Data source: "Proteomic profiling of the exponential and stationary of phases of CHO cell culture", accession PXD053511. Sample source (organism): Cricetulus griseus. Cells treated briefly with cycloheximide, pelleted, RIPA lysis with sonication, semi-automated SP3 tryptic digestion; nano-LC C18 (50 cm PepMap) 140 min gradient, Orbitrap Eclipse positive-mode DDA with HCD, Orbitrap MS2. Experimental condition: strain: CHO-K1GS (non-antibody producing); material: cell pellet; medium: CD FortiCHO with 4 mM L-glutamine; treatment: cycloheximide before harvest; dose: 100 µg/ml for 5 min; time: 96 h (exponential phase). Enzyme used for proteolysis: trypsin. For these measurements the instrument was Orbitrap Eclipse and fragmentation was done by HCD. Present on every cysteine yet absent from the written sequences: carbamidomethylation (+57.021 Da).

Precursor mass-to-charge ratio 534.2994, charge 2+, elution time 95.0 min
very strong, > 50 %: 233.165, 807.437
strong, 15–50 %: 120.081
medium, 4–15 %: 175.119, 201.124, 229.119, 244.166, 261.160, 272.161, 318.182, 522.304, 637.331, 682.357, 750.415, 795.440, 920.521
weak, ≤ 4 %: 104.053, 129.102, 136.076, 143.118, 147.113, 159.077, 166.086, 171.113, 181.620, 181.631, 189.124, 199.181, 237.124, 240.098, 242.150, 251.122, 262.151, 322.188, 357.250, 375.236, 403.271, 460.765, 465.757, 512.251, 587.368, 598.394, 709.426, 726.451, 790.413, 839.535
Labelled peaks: 175.119 is y1 +R, 322.188 is y2 +F, 522.304 is y4 +SI, 637.331 is y5 +D, 750.415 is y6 +L, 807.437 is y7 +G, 920.521 is y8 +I, 460.765 is y8^2, 261.160 is b2 +FI, 318.182 is b3 +G, 790.413 is y7-17, 233.165 is a2, 143.118 is int. IG-28, 171.113 is int. IG, 201.124 is int. SI, 120.081 is imm F
Candidate peptides:
#1 FIGLDSIFR (0.99)
Mods: none
Calculated mass: 1066.5811 Da
Share of listed intensity explained: 80%
Backbone bonds with an ion: 7 of 8
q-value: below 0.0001
Neutral mass: 1066.584 Da
Order not fixed by the main ion series: S6-I7
Likely also present: DLLQQLLPK, 2+, precursor 534.33. Ions: 147.113 is y1, 229.119 is b2, 244.166 is y2, 357.250 is y3, 598.394 is y5, 726.451 is y6, 839.535 is y7